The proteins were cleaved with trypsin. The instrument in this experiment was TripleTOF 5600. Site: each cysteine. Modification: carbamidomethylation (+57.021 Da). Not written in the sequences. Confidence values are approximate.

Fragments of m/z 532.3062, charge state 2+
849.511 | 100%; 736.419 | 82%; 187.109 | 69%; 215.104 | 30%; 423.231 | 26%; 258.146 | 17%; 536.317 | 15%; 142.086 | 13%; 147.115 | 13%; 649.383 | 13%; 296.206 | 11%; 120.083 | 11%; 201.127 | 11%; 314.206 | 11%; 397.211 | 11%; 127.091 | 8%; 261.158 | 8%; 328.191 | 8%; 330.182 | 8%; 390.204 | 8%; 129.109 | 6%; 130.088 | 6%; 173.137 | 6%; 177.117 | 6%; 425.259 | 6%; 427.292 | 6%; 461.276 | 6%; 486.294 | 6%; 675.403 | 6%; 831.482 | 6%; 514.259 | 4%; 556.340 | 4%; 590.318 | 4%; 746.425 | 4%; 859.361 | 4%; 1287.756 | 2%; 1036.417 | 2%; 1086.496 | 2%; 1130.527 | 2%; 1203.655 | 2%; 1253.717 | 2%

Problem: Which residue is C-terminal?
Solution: K, that is, lysine.

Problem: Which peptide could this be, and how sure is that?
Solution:
- DVISLIFEK	high

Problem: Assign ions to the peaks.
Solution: 849.511 y7 | 736.419 y6 | 187.109 a2 | 215.104 b2 | 423.231 y3 | 258.146 y2-H2O | 536.317 y4 | 147.115 y1 | 649.383 y5 | 120.083 Imm-F | 397.211 b4-H2O | 328.191 b3 | 390.204 internal-IFE | 130.088 y1-NH3 | 425.259 y7^2+ | 427.292 internal-ISLI | 461.276 internal-SLIF | 831.482 y7-H2O

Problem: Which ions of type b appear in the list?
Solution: b2 and b3.

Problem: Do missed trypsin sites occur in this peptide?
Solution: Zero.